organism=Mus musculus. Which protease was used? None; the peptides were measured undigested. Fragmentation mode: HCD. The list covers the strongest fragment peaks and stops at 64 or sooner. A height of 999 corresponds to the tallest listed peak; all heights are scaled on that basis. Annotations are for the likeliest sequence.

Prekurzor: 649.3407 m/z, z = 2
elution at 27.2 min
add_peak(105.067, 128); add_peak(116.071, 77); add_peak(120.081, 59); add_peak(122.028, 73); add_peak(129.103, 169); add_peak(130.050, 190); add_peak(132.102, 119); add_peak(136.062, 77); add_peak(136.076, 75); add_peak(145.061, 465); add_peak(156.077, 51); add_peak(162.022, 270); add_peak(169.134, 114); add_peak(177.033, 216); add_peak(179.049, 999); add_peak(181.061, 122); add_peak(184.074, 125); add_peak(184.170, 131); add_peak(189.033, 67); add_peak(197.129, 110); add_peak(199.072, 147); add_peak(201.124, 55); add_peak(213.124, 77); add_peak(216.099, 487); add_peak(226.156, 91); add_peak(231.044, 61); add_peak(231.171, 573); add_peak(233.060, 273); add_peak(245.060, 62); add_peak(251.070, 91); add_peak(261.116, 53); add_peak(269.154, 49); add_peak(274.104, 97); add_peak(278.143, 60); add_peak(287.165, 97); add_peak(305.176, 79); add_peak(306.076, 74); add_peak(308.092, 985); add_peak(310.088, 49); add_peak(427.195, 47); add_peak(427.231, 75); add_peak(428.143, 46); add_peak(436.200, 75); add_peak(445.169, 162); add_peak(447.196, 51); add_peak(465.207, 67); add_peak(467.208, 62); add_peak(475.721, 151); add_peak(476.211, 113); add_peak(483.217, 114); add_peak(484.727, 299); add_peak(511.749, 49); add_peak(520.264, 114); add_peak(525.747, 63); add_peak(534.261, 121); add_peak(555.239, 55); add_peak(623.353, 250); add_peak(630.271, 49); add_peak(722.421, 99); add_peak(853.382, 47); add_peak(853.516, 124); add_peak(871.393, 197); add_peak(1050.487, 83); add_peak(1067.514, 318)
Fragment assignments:
231.171,y2
216.099,b2
1067.514,b10
484.727,b9 2+
623.353,int(PKNSPV)
871.393,b8
445.169,b4
475.721,b9-H2O 2+
199.072,b2-NH3
853.516,y8
534.261,b10 2+
132.102,y1
476.211,b9-NH3 2+
1050.487,b10-NH3
427.231,int(PKNS)
436.200,b8 2+
525.747,b10-NH3 2+
853.382,b8-H2O
427.195,b8-H2O 2+
428.143,b4-NH3
Potential peptides:
  SQNDPKNSPVVL [almost certain]
Elemental formula: C55H92N16O20; Monoisotopic mass: 1296.6674 Da; Precursor mass error: -0.4 ppm; Explained intensity: 35%; Cleavages seen: 6 of 11; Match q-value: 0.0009